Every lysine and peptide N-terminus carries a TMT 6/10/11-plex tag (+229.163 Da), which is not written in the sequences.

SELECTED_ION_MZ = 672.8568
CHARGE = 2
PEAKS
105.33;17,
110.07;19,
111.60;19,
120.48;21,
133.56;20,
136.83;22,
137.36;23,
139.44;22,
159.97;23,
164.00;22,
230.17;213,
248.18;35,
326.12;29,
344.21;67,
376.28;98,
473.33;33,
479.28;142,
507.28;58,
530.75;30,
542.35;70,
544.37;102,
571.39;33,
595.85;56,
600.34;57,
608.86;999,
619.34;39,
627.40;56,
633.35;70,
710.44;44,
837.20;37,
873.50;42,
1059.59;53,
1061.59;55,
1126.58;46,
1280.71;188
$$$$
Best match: NYM[Oxidation]M[Oxidation]PAK (prob. 95%)
Calculated monoisotopic mass: 1343.6983 Da; Mass error: +0.5 ppm; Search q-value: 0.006; Organism: Canis lupus; Order taken from the database: P5-A6
Assigned peaks:
ion	m/z
tag ion	230.17
b1	344.21
y1	376.28
a2	479.28
b2	507.28
y3	544.37
y4-CH4SO	627.40

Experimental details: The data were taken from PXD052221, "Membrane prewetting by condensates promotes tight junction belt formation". The sample was taken from Canis lupus familiaris. Sample conditions: strain: MDCK-II. The enzyme used for digestion was trypsin. The instrument used was Orbitrap Fusion Lumos.